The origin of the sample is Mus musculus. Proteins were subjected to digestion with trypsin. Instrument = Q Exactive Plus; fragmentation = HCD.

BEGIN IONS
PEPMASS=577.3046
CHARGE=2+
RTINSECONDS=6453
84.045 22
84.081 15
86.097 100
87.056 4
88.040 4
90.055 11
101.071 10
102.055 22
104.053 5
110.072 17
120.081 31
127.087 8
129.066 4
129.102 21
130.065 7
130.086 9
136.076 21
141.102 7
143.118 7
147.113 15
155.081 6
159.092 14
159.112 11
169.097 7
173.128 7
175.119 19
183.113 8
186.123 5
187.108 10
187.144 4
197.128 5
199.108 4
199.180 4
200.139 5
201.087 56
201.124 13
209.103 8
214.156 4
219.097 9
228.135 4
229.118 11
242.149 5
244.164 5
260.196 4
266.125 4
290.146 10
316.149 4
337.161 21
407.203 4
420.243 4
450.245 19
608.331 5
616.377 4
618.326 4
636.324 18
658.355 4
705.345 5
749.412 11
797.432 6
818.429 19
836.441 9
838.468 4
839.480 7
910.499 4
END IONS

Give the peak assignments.
90.055 -> y1 +A, 219.097 -> y2 +E, 209.103 -> b2 +AH, 337.161 -> b3 +Q, 450.245 -> b4 +L, 636.324 -> b5 +W, 749.412 -> b6 +L, 836.441 -> b7 +S, 201.087 -> y2-H2O, 818.429 -> b7-H2O, 608.331 -> a5, 159.112 -> internal SV-CO, 169.097 -> internal SV-H2O, 173.128 -> internal LS-CO, 183.113 -> internal LS-H2O, 187.108 -> internal SV, 201.124 -> internal LS, 214.156 -> internal QL-CO, 229.118 -> internal VE, 242.149 -> internal QL, 266.125 -> internal HQ, 316.149 -> internal SVE, 84.045 -> imm E-H2O, 86.097 -> imm L/I, 101.071 -> imm Q, 102.055 -> imm E, 110.072 -> imm H, 159.092 -> imm W

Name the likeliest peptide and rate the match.
AHQLWLSVEA 99%

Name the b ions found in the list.
b2, b3, b4, b5, b6 and b7.